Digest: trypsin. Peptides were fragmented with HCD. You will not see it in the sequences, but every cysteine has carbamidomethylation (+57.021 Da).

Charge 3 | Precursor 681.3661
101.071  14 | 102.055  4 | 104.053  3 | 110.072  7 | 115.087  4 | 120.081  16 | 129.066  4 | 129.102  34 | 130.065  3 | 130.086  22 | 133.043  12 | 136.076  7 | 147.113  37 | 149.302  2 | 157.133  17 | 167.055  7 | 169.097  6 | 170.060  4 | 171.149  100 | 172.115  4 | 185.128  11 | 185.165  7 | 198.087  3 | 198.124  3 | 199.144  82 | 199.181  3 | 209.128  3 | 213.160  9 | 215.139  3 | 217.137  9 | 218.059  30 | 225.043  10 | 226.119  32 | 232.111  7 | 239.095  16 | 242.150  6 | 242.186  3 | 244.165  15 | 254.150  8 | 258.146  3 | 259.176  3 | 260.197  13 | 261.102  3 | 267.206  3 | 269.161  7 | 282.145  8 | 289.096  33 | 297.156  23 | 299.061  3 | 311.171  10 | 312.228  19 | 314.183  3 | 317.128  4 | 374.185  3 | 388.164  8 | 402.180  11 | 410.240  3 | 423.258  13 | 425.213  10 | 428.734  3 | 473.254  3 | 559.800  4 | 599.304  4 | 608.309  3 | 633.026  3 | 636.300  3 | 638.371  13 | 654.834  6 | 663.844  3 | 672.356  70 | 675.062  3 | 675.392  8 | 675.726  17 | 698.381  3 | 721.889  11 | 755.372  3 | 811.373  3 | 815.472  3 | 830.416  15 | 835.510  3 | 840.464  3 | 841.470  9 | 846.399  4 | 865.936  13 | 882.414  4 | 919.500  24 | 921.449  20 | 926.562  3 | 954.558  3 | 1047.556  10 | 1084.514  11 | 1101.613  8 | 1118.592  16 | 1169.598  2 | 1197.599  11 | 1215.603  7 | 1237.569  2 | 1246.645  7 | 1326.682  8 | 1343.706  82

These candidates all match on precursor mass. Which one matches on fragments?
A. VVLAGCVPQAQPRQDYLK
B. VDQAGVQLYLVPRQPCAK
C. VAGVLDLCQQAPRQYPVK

Choose A, VVLAGCVPQAQPRQDYLK.

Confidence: 0.99
Fragment ions:
  171.149 a2
  199.144 b2
  1343.706 y11
  672.356 y11 2+
  147.113 y1
  129.102 y1-H2O
  289.096 int. AGC
  226.119 int. PQ
  218.059 int. GC
  919.500 y7
  297.156 int. PQA
  130.086 y1-NH3
  312.228 b3
  157.133 int. LA-CO
  1118.592 y9
  830.416 y14 2+
  101.071 imm(Q)
  260.197 y2
  865.936 y15 2+
  423.258 y3
  133.043 imm(C(cam))
  185.128 int. LA
  721.889 y12 2+
  402.180 int. LAGC
  425.213 int. PQAQ
  1047.556 y8
  213.160 int. VL
  1326.682 y11-NH3
  388.164 int. AGCV
  185.165 int. VL-CO
  1246.645 y10
  136.076 imm(Y)
  242.150 int. LAG
  129.066 int. AG
  559.800 y9 2+
  317.128 int. GCV
  663.844 y11-NH3 2+
  242.186 y2-H2O
  198.124 int. PQ-CO